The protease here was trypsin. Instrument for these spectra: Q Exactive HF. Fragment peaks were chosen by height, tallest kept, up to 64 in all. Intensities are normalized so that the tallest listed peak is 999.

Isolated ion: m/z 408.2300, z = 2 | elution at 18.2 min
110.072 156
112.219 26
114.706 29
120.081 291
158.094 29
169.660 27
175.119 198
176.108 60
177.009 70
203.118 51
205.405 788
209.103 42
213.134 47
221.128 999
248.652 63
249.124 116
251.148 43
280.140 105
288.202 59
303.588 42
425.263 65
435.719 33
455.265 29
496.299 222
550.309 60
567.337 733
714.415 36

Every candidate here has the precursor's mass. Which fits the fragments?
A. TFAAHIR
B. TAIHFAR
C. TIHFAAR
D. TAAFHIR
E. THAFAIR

The peptide is TFAAHIR (A). Number of matched b and y ions: 8 for A, 2 for B, 2 for C, 4 for D and 3 for E.

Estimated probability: 99%
Interpreted peaks: {"221.128": "a2", "567.337": "y5", "120.081": "Imm-F", "496.299": "y4", "175.119": "y1", "110.072": "Imm-H", "249.124": "b2", "280.140": "internal AAH", "425.263": "y3", "248.652": "y4(2+)", "550.309": "y5-NH3", "288.202": "y2", "251.148": "internal HI", "209.103": "internal AH", "714.415": "y6", "158.094": "y1-NH3"}